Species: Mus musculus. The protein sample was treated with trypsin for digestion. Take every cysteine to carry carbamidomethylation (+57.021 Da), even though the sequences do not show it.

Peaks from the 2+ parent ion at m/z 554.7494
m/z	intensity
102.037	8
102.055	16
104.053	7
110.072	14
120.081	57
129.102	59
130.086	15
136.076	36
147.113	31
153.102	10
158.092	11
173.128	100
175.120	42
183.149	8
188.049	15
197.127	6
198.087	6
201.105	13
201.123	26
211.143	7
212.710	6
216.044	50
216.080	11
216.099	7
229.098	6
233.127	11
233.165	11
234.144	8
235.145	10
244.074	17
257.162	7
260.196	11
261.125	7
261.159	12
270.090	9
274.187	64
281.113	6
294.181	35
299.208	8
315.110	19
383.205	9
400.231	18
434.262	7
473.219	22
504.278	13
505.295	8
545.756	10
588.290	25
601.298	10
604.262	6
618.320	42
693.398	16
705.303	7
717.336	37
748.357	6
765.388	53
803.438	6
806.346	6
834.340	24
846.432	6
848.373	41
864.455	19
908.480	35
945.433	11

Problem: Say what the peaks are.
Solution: 175.120 (y1 +R), 400.231 (y4 +PGA), 588.290 (y6 +GM), 717.336 (y7 +E), 848.373 (y8 +M), 945.433 (y9 +P), 473.219 (y9^2), 261.125 (b2 +YP), 158.092 (y1-NH3), 383.205 (y4-NH3), 233.127 (a2), 102.055 (E immonium), 104.053 (M immonium), 136.076 (Y immonium)

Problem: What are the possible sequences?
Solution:
1) YPMEGMPGAR	99%